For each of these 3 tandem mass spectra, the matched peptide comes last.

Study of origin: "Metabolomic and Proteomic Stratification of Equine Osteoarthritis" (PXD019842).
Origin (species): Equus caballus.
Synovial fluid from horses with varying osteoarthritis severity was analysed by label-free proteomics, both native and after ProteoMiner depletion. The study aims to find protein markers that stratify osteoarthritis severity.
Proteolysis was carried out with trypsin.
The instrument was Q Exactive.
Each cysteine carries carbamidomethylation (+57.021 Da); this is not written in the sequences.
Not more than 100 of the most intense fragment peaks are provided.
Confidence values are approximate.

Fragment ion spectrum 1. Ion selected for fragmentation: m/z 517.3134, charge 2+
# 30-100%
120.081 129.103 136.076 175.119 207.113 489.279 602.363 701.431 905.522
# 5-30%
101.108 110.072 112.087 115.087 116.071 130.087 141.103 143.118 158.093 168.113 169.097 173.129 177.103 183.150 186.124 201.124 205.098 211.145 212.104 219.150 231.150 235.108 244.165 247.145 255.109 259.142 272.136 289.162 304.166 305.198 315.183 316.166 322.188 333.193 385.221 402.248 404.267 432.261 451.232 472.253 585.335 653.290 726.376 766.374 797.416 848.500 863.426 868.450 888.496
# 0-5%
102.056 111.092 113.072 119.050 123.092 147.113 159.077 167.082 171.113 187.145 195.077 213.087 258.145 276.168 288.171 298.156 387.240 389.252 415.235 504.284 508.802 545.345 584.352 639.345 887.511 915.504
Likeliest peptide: KGFVLSLNR, high, 99%
Ions assigned:
m/z 175.119: y1
m/z 289.162: y2
m/z 402.248: y3
m/z 489.279: y4
m/z 602.363: y5
m/z 701.431: y6
m/z 848.500: y7
m/z 905.522: y8
m/z 186.124: b2
m/z 333.193: b3
m/z 432.261: b4
m/z 545.345: b5
m/z 158.093: y1-NH3
m/z 272.136: y2-NH3
m/z 385.221: y3-NH3
m/z 472.253: y4-NH3
m/z 584.352: y5-H2O
m/z 585.335: y5-NH3
m/z 887.511: y8-H2O
m/z 888.496: y8-NH3
m/z 168.113: b2-H2O
m/z 169.097: b2-NH3
m/z 315.183: b3-H2O
m/z 316.166: b3-NH3
m/z 415.235: b4-NH3
m/z 101.108: a1
m/z 305.198: a3
m/z 404.267: a4
m/z 508.802: p-NH3++
m/z 173.129: internal LS-CO
m/z 177.103: internal GF-CO
m/z 201.124: internal LS
m/z 205.098: internal GF
m/z 219.150: internal FV-CO
m/z 247.145: internal FV
m/z 304.166: internal GFV
m/z 112.087: Imm-R-NH3
m/z 120.081: Imm-F

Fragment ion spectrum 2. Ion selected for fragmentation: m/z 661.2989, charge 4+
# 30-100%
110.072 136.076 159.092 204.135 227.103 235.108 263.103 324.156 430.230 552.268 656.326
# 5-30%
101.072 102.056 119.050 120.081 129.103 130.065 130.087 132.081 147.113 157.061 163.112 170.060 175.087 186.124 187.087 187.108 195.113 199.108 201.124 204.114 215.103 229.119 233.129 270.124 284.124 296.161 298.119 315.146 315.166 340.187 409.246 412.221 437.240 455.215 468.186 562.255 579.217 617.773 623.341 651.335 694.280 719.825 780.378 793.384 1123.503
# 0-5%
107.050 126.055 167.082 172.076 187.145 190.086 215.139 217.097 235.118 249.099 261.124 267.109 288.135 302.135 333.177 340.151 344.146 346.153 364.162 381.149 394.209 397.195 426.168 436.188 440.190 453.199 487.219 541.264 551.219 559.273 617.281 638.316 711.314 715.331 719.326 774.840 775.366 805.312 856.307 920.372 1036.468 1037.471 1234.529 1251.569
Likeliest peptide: DFYPPEIDVEWQSNEHPEPEGK, high, 99%
Ions assigned:
m/z 147.113: y1
m/z 204.135: y2
m/z 333.177: y3
m/z 430.230: y4
m/z 559.273: y5
m/z 656.326: y6
m/z 793.384: y7
m/z 397.195: y7++
m/z 1036.468: y9
m/z 1123.503: y10
m/z 562.255: y10++
m/z 1251.569: y11
m/z 719.326: y12++
m/z 263.103: b2
m/z 426.168: b3
m/z 129.103: y1-H2O
m/z 130.087: y1-NH3
m/z 186.124: y2-H2O
m/z 187.108: y2-NH3
m/z 315.166: y3-H2O
m/z 412.221: y4-H2O
m/z 541.264: y5-H2O
m/z 638.316: y6-H2O
m/z 1234.529: y11-NH3
m/z 617.281: y11-H2O++
m/z 617.773: y11-NH3++
m/z 774.840: y13-H2O++
m/z 235.108: a2
m/z 195.113: internal PP
m/z 199.108: internal PE-CO
m/z 201.124: internal ID-CO
m/z 215.103: internal DV
m/z 227.103: internal PE
m/z 229.119: internal ID
m/z 233.129: internal YP-CO
m/z 235.118: internal HP
m/z 249.099: internal EH-H2O
m/z 261.124: internal YP
m/z 267.109: internal EH
m/z 284.124: internal PEG
m/z 315.146: internal WQ
m/z 324.156: internal PPE
m/z 340.187: internal PEI
m/z 344.146: internal DVE
m/z 346.153: internal EHP-H2O
m/z 364.162: internal EHP
m/z 381.149: internal NEH
m/z 437.240: internal PPEI
m/z 453.199: internal PEPE
m/z 455.215: internal PEID
m/z 468.186: internal SNEH
m/z 487.219: internal YPPE
m/z 552.268: internal PPEID
m/z 651.335: internal PPEIDV
m/z 101.072: Imm-Q
m/z 102.056: Imm-E
m/z 110.072: Imm-H
m/z 120.081: Imm-F
m/z 136.076: Imm-Y
m/z 159.092: Imm-W
m/z 719.825: y12++ 13C
m/z 1037.471: y9 13C

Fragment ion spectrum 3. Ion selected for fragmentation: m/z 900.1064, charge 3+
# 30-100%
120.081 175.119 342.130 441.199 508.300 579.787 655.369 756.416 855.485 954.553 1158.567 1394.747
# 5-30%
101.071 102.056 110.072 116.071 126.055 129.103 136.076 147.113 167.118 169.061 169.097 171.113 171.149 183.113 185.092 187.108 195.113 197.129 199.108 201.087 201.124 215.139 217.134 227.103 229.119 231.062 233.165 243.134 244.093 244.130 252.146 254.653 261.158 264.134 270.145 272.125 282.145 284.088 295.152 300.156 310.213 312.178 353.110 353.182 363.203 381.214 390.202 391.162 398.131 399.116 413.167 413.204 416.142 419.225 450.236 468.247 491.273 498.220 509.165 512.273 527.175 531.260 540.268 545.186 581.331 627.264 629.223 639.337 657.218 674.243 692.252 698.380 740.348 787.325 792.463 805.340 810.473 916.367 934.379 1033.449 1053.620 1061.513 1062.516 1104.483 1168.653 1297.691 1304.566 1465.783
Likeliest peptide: EGDDQFLEVAEAPEDVVVTFPVHR, high, 99%
Ions assigned:
m/z 175.119: y1
m/z 312.178: y2
m/z 508.300: y4
m/z 254.653: y4++
m/z 655.369: y5
m/z 756.416: y6
m/z 855.485: y7
m/z 954.553: y8
m/z 1053.620: y9
m/z 1168.653: y10
m/z 1297.691: y11
m/z 1394.747: y12
m/z 1465.783: y13
m/z 545.186: b5
m/z 692.252: b6
m/z 805.340: b7
m/z 934.379: b8
m/z 1033.449: b9
m/z 1104.483: b10
m/z 1304.566: b12
m/z 295.152: y2-NH3
m/z 491.273: y4-NH3
m/z 169.061: b2-H2O
m/z 284.088: b3-H2O
m/z 399.116: b4-H2O
m/z 527.175: b5-H2O
m/z 674.243: b6-H2O
m/z 787.325: b7-H2O
m/z 916.367: b8-H2O
m/z 102.056: a1
m/z 169.097: internal AP
m/z 171.113: internal VA
m/z 183.113: internal VT-H2O
m/z 197.129: internal PV
m/z 199.108: internal PE-CO
m/z 201.087: internal AE
m/z 201.124: internal VT
m/z 215.139: internal LE-CO
m/z 227.103: internal PE
m/z 229.119: internal EV
m/z 231.062: internal DD
m/z 233.165: internal FL-CO
m/z 243.134: internal LE
m/z 244.093: internal DQ
m/z 261.158: internal FL
m/z 272.125: internal AEA
m/z 282.145: internal EVA-H2O
m/z 300.156: internal EVA
m/z 342.130: internal PED
m/z 390.202: internal FLE
m/z 391.162: internal DQF
m/z 413.167: internal APED
m/z 416.142: internal GDDQ
m/z 441.199: internal PEDV
m/z 540.268: internal PEDVV
m/z 639.337: internal PEDVVV
m/z 101.071: Imm-Q
m/z 110.072: Imm-H
m/z 120.081: Imm-F